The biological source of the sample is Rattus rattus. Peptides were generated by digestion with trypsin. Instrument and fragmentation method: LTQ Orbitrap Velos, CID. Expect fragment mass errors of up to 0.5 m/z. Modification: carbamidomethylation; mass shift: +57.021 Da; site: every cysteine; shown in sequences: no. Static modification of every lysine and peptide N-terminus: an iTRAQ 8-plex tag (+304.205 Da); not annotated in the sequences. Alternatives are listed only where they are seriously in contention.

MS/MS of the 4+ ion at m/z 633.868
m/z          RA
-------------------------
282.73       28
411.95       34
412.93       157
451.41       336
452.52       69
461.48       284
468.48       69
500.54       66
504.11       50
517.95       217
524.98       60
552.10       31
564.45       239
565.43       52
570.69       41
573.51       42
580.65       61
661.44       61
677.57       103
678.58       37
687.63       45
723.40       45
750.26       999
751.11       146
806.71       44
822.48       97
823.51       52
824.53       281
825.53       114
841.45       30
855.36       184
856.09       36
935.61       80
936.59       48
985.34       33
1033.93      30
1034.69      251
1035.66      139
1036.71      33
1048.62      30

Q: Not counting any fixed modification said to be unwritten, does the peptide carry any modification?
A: No modifications to list.

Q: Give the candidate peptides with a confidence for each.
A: LENYPIPELGPNDVLLK
Posterior probability: 99%
Alternative assignments: -

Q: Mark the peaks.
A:
282.73 → y2++
412.93 → b4++
451.41 → y1+
452.52 → y1+ M+1
461.48 → b5++
517.95 → b6++
552.10 → y7++
564.45 → y2+
565.43 → y2+ M+1
580.65 → y8++
661.44 → b3+
677.57 → y3+
687.63 → b9++
750.26 → y11++
806.71 → y12++
824.53 → b4+
825.53 → b4+ M+1
855.36 → y13++
1034.69 → b6+
1035.66 → b6+ M+1

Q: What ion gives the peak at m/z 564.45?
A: The signal at m/z 564.45 is annotated y2+: the last 2 residues (LK), charge 1+.

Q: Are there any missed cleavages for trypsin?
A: No missed sites.